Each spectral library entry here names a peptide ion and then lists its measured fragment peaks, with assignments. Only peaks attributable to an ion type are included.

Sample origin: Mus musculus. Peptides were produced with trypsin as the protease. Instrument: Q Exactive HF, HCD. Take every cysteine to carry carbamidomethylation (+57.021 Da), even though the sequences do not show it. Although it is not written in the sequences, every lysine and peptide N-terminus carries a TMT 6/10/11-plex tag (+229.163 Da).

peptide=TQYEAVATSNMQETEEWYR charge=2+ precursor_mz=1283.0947
1. 136.08  15 (Imm-Y)
2. 158.09  10 (y1-NH3)
3. 159.09  15 (Imm-W)
4. 175.12  47 (y1)
5. 230.17  100 (whole tag)
6. 258.11  8 (QE internal)
7. 303.22  31 (a1)
8. 321.16  13 (y2-NH3)
9. 331.22  41 (b1)
10. 338.18  12 (y2)
11. 360.14  9 (ETE internal)
12. 431.28  20 (a2)
13. 441.27  11 (b2-H2O)
14. 459.28  55 (b2)
15. 524.26  26 (y3)
16. 594.34  27 (a3)
17. 622.34  26 (b3)
18. 653.30  17 (y4)
19. 723.39  27 (a4)
20. 751.38  69 (b4)
21. 794.42  15 (a5)
22. 822.42  60 (b5)
23. 883.39  8 (y6)
24. 884.40  9 (y6 13C)
25. 921.49  24 (b6)
26. 992.53  19 (b7)
27. 1644.69  10 (y13)
28. 1645.70  15 (y13 13C)
Conf.: 99%

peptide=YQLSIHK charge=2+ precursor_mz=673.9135
1. 230.17  100 (whole tag)
2. 338.18  4 (SIH internal)
3. 365.24  11 (a1)
4. 376.28  42 (y1)
5. 393.23  30 (b1)
6. 493.30  5 (a2)
7. 513.33  39 (y2)
8. 521.29  39 (b2)
9. 606.38  9 (a3)
10. 626.42  8 (y3)
11. 634.38  19 (b3)
12. 693.41  5 (a4)
13. 703.40  9 (b4-H2O)
14. 713.45  14 (y4)
15. 721.41  39 (b4)
16. 806.50  4 (a5)
17. 816.48  7 (b5-H2O)
18. 826.53  7 (y5)
19. 834.49  12 (b5)
20. 943.56  2 (a6)
21. 971.55  5 (b6)
Conf.: 99%